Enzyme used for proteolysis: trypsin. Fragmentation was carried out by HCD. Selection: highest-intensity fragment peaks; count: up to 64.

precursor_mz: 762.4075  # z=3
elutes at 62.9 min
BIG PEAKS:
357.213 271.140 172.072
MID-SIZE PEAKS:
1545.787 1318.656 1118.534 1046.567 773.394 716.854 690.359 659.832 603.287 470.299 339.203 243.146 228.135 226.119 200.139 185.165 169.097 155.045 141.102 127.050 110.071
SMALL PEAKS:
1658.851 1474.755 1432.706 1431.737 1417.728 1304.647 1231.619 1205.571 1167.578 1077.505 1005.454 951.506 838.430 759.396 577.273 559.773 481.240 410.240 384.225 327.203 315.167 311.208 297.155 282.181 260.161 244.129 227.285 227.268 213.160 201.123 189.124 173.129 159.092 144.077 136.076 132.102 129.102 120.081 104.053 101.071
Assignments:
- 132.102: y1
- 189.124: y2
- 260.161: y3
- 357.213: y4
- 470.299: y5
- 1046.567: y10
- 1417.728: y13
- 1474.755: y14
- 951.506: y18^2+
- 172.072: b2
- 271.140: b3
- 384.225: b4
- 339.203: y4-H2O
- 155.045: b2-NH3
- 481.240: b5-NH3
- 144.077: a2
- 243.146: a3
- 141.102: int PA-CO
- 169.097: int PA
- 173.129: int LS-CO
- 185.165: int VI-CO
- 200.139: int IN-CO
- 201.123: int LS
- 213.160: int VI
- 226.119: int PAG
- 228.135: int IN
- 282.181: int LPA
- 297.155: int NLS-H2O
- 315.167: int NLS
- 327.203: int NVI
- 410.240: int QLPA
- 577.273: int PVDHQ
- 690.359: int PVDHQL
- 101.071: Imm-Q
- 110.071: Imm-H
- 120.081: Imm-F
Potential peptides:
#1 GNVINLSLGFSHPVDHQLPAGI - 0.99
Chemical formula: C103H161N29O30
Calculated monoisotopic mass: 2284.1964 Da
Precursor mass error: +1.9 ppm
Cleavages seen: 11 of 21
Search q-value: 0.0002